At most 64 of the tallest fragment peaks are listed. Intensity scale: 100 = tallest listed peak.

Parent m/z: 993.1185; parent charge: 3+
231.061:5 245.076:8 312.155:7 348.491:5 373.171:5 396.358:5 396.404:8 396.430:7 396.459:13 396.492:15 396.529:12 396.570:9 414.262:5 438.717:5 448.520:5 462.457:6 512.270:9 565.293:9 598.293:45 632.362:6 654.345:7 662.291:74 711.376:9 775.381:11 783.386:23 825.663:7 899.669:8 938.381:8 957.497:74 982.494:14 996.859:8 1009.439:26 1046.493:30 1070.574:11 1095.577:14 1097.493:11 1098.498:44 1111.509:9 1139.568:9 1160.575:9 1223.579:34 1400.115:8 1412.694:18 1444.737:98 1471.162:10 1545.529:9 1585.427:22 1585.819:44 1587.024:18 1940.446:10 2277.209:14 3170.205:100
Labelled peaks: {"b5": 512.27, "b6-H2O": 565.29, "y5-CH4SO": 598.29, "b7": 654.35, "y5": 662.29, "y6-CH4SO": 711.38, "y6": 775.38, "b8": 783.39, "y8": 1009.44, "y9-CH4SO": 1046.49, "y10": 1223.58}
Proposed peptide: TPAELAAEANEADDENILTSM[+15.9949]LPENM[+15.9949]R
ID confidence: 90%
Other candidates: none found
Modified residues: oxidation on M21 and oxidation on M26; Explained intensity: 28%; Bonds covered: 7 of 26; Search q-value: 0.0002; Protein: Complexin, putative (A0A3Q0KFR3); Position in protein: 103-129

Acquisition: The biological source of the sample is Schistosoma mansoni. Sample details: material: esophageal fragment of adult worm; time: adult, 45 days after mouse infection. The protease used was trypsin. The instrument in this experiment was Q Exactive HF.